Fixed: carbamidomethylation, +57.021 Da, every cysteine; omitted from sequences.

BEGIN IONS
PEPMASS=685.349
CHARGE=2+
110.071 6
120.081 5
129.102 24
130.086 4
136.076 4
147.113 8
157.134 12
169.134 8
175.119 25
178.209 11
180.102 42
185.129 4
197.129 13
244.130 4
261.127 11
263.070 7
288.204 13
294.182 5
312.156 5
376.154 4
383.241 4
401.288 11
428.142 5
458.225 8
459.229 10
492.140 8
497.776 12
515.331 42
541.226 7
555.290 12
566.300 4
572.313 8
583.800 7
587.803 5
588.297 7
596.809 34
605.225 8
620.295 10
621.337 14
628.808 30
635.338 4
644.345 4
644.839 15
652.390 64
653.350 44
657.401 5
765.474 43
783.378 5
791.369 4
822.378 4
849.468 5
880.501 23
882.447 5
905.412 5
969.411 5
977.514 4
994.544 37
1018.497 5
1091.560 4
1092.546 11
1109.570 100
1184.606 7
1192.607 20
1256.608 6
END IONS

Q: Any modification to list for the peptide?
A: Yes, modified as follows: oxidation on M2.

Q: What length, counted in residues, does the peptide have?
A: Residues: 11.

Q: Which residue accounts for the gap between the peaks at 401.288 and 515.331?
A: With a residue mass of 114.043, asparagine (N) matches the gap of 114.043.

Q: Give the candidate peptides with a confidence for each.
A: IM(+15.99)DNDLHNILR, confident

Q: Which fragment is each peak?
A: 175.119 -> y(1) | 288.204 -> y(2) | 401.288 -> y(3) | 515.331 -> y(4) | 652.390 -> y(5) | 765.474 -> y(6) | 383.241 -> y(6)²⁺ | 880.501 -> y(7) | 994.544 -> y(8) | 497.776 -> y(8)²⁺ | 1109.570 -> y(9) | 555.290 -> y(9)²⁺ | 1256.608 -> y(10) | 628.808 -> y(10)²⁺ | 261.127 -> b(2) | 376.154 -> b(3) | 605.225 -> b(5) | 969.411 -> b(8) | 977.514 -> y(8)-NH3 | 1091.560 -> y(9)-H2O | 1092.546 -> y(9)-NH3 | 1192.607 -> y(10)-CH4SO | 596.809 -> y(10)-CH4SO²⁺ | 620.295 -> y(10)-NH3²⁺ | 197.129 -> b(2)-CH4SO | 312.156 -> b(3)-CH4SO | 541.226 -> b(5)-CH4SO | 791.369 -> b(7)-CH4SO | 905.412 -> b(8)-CH4SO | 1018.497 -> b(9)-CH4SO | 653.350 -> precursor-CH4SO²⁺ | 263.070 -> internal M(+15.99)D | 492.140 -> internal M(+15.99)DND | 110.071 -> immonium H

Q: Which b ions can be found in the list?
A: b2, b3, b5 and b8.

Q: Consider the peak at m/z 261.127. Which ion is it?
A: m/z 261.127 represents b(2), namely the first 2 residues (IM), charge 1+.

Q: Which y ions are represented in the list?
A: y1, y2, y3, y4, y5, y6, y7, y8, y9 and y10.

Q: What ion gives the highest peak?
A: The m/z 1109.570 peak is y(9), meaning the last 9 residues (DNDLHNILR), charge 1+.